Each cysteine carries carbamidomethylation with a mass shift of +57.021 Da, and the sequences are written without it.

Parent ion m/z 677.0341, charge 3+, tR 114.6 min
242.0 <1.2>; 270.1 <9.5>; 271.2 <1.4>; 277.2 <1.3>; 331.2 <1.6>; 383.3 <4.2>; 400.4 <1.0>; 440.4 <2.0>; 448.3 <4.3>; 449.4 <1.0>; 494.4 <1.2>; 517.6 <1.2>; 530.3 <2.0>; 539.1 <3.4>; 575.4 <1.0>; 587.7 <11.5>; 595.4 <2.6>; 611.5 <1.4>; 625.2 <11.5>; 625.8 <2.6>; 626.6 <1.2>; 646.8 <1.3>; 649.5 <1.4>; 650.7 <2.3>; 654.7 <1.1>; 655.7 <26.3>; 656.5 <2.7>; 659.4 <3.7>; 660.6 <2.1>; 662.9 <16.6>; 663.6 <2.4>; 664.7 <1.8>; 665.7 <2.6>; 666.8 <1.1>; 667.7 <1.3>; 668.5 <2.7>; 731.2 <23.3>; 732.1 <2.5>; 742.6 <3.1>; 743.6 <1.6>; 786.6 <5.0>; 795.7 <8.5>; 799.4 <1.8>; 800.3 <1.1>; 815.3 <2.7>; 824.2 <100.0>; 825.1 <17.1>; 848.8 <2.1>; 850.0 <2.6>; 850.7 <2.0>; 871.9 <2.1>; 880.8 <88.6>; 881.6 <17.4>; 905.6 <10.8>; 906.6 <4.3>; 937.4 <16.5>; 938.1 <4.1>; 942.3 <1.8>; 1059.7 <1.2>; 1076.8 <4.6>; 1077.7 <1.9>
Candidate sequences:
- [Carbamyl]-LIIGEPLHQADFAHLPSK (prob. 0.85)
- something else (prob. 0.15)
Modifications: carbamylation on the N-terminus
Calculated monoisotopic mass: 2028.0793 Da
Share of listed intensity explained: 61%
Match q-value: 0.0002
From protein: 1-acyl-sn-glycerol-3-phosphate acyltransferase (plsC, O07584)
Species: Bacillus subtilis
Precursor neutral mass: 2028.080 Da
Residues whose order the peaks leave open: P6-L7, H8-L15, P16-K18
Interpreted peaks: 625.8 -> y11^2+, 731.2 -> y13^2+, 795.7 -> y14^2+, 824.2 -> y15^2+, 880.8 -> y16^2+, 587.7 -> y16^3+, 937.4 -> y17^2+, 625.2 -> y17^3+, 270.1 -> b2, 383.3 -> b3, 440.4 -> b4, 850.0 -> b15^2+

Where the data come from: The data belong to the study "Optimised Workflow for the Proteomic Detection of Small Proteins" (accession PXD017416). Taxonomy: Bacillus subtilis subsp. subtilis str. 168. Protein cleavage by trypsin. MS/MS fragmentation: CID. Expect fragment mass errors of up to 0.5 m/z.